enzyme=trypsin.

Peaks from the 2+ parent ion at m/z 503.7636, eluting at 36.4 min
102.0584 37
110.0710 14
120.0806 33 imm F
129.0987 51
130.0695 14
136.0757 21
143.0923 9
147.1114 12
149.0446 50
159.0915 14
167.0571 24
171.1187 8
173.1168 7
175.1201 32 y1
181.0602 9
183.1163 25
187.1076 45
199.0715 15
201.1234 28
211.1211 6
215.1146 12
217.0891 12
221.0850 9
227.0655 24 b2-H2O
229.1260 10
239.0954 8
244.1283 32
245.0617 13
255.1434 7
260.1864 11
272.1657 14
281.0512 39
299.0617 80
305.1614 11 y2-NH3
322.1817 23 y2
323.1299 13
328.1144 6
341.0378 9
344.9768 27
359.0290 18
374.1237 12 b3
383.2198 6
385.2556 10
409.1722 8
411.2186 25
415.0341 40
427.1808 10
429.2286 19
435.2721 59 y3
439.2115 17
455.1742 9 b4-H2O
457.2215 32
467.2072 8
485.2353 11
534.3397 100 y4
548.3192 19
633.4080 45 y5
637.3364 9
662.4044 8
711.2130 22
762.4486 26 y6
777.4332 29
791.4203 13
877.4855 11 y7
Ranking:
  EDEVVLFR [0.99]
Mass error: -0.5 ppm; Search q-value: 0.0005; Residues the ladder does not order: none